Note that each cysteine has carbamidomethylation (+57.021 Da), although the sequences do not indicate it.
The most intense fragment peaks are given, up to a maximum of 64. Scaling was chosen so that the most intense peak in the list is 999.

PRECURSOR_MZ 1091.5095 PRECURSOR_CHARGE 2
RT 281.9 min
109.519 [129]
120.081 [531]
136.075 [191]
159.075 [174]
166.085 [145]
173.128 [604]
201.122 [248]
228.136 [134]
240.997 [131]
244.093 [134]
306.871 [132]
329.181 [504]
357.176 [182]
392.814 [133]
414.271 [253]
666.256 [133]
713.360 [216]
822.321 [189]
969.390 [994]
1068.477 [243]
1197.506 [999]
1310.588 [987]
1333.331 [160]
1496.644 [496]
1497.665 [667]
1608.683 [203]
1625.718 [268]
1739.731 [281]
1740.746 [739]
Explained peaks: immonium F at 120.081, a2 at 173.128, b2 at 201.122, b4 at 329.181, int(AGID) at 357.176, y6 at 822.321, y7 at 969.390, y8 at 1068.477, y9 at 1197.506, y10 at 1310.588, y11 at 1496.644, y12-NH3 at 1608.683, y12 at 1625.718, y13 at 1740.746
Ranked matches:
- SIAGIDQ[+0.9840]WLEVFCEQEEK (80%)
- SIAGIDQWLEVFCEQEEK via the M+1 peak (20%)
Either deamidation, or the instrument picked a heavier isotope.
Source protein: DNA repair protein complementing XP-C cells (XPC, Q01831)
Protein positions: 524-541
Protein's organism: Homo sapiens

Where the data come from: Sample origin: Homo sapiens. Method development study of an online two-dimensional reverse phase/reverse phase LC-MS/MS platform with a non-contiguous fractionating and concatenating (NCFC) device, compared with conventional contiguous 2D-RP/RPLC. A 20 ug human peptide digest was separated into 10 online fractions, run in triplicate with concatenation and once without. Sample conditions: fraction: 01. The proteins were cleaved with trypsin. The fragmentation method was HCD.